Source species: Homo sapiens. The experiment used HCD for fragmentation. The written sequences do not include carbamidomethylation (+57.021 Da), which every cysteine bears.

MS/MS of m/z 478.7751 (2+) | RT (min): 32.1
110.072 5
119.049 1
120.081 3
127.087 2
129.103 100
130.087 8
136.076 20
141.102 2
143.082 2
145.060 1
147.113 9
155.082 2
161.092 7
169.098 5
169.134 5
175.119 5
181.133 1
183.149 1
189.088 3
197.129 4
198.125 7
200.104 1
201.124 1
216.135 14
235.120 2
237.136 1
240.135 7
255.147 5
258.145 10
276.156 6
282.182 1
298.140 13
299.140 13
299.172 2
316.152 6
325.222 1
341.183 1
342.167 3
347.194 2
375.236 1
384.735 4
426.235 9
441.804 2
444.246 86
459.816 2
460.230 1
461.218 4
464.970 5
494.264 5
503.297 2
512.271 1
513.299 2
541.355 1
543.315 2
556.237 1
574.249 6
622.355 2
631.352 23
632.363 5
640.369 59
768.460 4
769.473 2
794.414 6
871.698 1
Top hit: TSKPVPAEK
ID confidence: 0.99
Elemental formula: C42H73N11O14
Bonds covered: 7 of 8
Protein match: Signal recognition particle receptor subunit alpha (SRPRA, P08240)
Stretches of unproven order: T1-S2
Ions assigned: 129.103 (y1-H2O), 130.087 (y1-NH3), 141.102 (internal PA-CO), 147.113 (y1), 161.092 (a2), 169.098 (internal PA), 169.134 (internal PV-CO), 189.088 (b2), 197.129 (internal PV), 198.125 (internal SK-H2O), 216.135 (internal SK), 258.145 (y2-H2O), 276.156 (y2), 298.140 (internal PAE), 299.172 (b3-H2O), 325.222 (internal KPV), 347.194 (y3), 384.735 (y7++), 426.235 (y4-H2O), 444.246 (y4), 494.264 (internal PVPAE), 543.315 (y5), 622.355 (y6-H2O), 640.369 (y6), 768.460 (y7)